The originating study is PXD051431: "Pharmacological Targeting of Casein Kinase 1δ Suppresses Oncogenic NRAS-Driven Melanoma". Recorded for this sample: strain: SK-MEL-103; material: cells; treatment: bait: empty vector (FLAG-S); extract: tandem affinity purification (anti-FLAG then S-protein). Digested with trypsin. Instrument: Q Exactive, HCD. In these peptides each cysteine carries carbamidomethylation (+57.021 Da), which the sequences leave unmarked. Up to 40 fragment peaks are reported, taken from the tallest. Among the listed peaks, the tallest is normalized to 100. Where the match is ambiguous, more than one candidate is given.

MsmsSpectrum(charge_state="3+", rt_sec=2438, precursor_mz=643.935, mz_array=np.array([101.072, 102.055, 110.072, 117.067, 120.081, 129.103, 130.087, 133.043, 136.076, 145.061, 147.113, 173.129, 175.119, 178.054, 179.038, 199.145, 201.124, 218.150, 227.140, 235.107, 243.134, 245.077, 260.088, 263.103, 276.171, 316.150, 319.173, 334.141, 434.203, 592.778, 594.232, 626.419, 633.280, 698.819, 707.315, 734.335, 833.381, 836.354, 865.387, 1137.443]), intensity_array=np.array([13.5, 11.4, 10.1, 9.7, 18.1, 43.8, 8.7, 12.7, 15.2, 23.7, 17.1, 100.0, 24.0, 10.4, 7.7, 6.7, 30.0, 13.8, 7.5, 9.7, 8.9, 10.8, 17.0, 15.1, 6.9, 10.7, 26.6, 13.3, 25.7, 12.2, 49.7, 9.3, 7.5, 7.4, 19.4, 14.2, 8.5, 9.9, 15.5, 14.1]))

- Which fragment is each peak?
  - y1 +R, 175.119
- y3 +SG, 319.173
- y4 +D, 434.203
- y5 +C, 594.232
- y6 +L, 707.315
- y7 +E, 836.354
- y10 +GED, 1137.443
- y11(2+) +K, 633.280
- b2 +SG, 145.061
- b3 +D, 260.088
- a2, 117.067
- E immonium, 102.055
- F immonium, 120.081
- C(cam) immonium, 133.043

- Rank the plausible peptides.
  SGDEEFKGEDELCDSGR
Estimated confidence: 0.99

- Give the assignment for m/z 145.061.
  At m/z 145.061 the ion is b2, which denotes the first 2 residues (SG), charge 1+.

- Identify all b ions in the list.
  b2 and b3.

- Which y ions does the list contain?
  y1, y3, y4, y5, y6, y7, y10 and y11.

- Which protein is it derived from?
  A-kinase anchor protein 8 (AKAP8, O43823), residues 339 to 355.